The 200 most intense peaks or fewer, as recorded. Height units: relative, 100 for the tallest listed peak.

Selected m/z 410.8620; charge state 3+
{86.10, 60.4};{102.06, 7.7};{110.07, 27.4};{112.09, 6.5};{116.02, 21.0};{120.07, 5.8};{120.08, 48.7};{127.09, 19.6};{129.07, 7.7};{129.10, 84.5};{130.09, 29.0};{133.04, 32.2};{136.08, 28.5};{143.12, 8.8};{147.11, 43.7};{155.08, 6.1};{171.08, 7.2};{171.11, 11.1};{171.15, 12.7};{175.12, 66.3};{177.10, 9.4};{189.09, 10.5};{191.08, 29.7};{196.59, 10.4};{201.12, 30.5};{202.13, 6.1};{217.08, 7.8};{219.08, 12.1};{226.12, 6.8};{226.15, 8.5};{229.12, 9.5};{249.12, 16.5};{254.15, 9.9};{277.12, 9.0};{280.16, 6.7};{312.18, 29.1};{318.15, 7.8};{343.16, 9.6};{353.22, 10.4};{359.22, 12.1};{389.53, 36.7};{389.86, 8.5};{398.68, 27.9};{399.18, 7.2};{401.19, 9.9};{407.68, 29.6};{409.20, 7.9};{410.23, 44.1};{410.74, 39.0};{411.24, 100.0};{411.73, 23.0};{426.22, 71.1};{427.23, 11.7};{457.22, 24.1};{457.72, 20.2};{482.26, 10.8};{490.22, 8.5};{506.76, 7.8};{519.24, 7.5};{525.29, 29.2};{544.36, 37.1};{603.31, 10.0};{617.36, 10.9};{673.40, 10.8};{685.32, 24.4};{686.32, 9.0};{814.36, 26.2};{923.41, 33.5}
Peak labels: 175.12: y1 +R | 312.18: y2 +H | 426.22: y3 +N | 525.29: y4 +V | 685.32: y5 +C[+57.0215] | 343.16: y5++ | 814.36: y6 +E | 407.68: y6++ | 457.22: y7++ +V | 506.76: y8++ +V | 219.08: b2 +M[+15.9949]A | 318.15: b3 +V | 409.20: y3-NH3 | 398.68: y6-H2O++ | 155.08: b2-CH4SO | 254.15: b3-CH4SO | 353.22: b4-CH4SO | 482.26: b5-CH4SO | 191.08: a2 | 389.53: prec-CH4SO+++ | 102.06: imm E | 110.07: imm H | 112.09: imm R-NH3 | 133.04: imm C(cam) | 399.18: y6-H2O++ isotope | 457.72: y7++ isotope | 686.32: y5 isotope
Top hit: M[+15.9949]AVVEC[+57.0215]VNHR (very strong, 99%)
Theoretical neutral mass: 1229.5645 Da
Share of listed intensity explained: 40%

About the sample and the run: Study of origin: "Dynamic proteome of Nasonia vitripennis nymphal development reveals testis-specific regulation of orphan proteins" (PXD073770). Organism(s): Nasonia vitripennis. Proteolysis: trypsin. MS instrument: Q Exactive HF.